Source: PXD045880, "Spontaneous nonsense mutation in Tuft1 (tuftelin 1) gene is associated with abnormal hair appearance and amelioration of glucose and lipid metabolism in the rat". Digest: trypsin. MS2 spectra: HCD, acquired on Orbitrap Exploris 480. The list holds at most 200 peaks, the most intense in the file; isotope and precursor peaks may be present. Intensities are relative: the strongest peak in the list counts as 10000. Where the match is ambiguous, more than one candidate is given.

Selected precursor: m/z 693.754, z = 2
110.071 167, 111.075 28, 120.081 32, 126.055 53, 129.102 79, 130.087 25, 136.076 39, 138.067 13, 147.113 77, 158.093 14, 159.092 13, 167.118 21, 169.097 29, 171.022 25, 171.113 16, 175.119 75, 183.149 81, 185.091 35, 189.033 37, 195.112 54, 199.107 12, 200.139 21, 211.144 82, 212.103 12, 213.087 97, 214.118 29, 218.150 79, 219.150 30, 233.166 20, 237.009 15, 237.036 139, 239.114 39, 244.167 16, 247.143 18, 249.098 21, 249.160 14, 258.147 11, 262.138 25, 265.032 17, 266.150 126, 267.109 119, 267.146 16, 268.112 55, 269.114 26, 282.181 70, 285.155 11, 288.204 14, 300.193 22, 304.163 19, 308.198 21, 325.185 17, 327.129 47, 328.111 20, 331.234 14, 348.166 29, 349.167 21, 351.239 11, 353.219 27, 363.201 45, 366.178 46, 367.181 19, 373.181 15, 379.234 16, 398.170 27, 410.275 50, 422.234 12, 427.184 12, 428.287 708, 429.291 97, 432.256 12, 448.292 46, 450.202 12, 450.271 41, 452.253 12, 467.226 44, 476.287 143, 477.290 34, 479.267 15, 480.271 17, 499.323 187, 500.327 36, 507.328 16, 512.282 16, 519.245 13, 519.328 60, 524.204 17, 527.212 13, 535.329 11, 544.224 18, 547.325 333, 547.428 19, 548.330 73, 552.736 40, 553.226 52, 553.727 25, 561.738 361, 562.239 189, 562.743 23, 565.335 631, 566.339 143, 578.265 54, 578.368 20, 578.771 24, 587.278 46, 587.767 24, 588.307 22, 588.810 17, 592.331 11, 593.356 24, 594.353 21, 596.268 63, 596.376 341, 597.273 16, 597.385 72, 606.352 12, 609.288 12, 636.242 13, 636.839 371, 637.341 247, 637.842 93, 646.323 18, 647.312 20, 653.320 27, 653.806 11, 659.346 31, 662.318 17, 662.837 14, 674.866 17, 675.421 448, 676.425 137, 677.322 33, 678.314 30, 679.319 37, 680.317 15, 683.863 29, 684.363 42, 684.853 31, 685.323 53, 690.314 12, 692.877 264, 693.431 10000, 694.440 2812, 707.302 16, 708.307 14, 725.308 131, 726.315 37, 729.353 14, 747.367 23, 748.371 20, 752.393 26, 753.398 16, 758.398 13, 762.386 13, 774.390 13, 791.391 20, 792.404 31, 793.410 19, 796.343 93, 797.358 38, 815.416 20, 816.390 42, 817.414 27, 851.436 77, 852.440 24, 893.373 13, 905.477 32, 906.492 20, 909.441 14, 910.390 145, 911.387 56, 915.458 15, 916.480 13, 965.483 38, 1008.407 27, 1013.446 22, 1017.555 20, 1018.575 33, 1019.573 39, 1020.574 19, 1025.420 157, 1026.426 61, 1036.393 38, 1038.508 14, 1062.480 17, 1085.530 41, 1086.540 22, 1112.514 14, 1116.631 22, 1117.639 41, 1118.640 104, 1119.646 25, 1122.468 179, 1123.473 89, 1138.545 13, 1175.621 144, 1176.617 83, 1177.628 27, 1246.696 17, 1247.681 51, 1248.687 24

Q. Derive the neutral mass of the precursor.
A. Result 1385.493 Da; calc: (m/z − 1.00728) × 2.

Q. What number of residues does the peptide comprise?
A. The peptide has 11 residues.

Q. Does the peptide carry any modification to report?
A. Affirmative: methylthio (MMTS) blocking on C2.

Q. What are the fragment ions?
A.
136.076,imm. Y
158.093,y1-NH3
175.119,y1
237.036,a2
265.032,b2
304.163,y2
450.202,y3-NH3
467.226,y3
552.736,y9-H2O++
553.226,y9-NH3++
553.727,y9-NH3++ iso1
561.738,y9++
562.239,y9++ iso1
562.743,y9++ iso2
596.268,y4
597.273,y4 iso1
636.242,y10++
707.302,y5-H2O
708.307,y5-H2O iso1
725.308,y5
726.315,y5 iso1
796.343,y6
893.373,y7-NH3
910.390,y7
911.387,y7 iso1
1025.420,y8
1026.426,y8 iso1
1122.468,y9
1123.473,y9 iso1

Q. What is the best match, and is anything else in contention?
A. DC[Methylthio]PDNAEEYER
Est. probability: 99%
Competing matches: none found

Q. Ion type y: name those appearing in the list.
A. y1, y2, y3, y4, y5, y6, y7, y8, y9 and y10.